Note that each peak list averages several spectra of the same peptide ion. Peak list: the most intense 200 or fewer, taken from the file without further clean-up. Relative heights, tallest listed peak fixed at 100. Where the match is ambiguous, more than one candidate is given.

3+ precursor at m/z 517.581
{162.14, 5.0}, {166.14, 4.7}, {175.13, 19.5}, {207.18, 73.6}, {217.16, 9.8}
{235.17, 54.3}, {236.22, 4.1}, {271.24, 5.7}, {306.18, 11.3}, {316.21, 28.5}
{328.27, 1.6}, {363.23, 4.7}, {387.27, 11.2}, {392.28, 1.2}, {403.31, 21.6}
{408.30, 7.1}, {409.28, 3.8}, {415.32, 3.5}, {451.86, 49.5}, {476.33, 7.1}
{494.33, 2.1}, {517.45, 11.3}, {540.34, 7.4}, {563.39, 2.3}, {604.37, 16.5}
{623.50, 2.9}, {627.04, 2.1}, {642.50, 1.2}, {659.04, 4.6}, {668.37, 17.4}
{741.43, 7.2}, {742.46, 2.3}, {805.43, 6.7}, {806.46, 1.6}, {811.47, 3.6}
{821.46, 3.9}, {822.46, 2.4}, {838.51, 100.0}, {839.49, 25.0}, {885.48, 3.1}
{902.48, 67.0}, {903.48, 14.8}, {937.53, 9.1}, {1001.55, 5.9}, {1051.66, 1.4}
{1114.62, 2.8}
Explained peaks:
y1 +R: 175.13
y4 +MSM[+15.9949]: 540.34
y5 +Q: 668.37
y6 +H: 805.43
y6^2: 403.31
y7 +P: 902.48
y7^2: 451.86
y8 +V: 1001.55
y9 +L: 1114.62
y10^2 +M: 623.50
y11^2 +A: 659.04
b2 +YA: 235.17
b3 +A: 306.18
y7-NH3: 885.48
b2-H2O: 217.16
b6-H2O^2: 316.21
a2: 207.18
y6 isotope: 806.46
y7 isotope: 903.48
Best hit: YAAMLVPHQMSM[+15.9949]R
Probability correct: 90%
Close rivals: YAAMLVPHQM[+15.9949]SMR (prob. 5%)
These differ only in where the modification sits.
Modified residues: oxidation on M12; Chemical formula: C66H107N19O18S3; Intensity explained: 62%

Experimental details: Organism(s): Zea mays. These are HCD spectra. The fragment scans are low resolution (about ±0.5 m/z).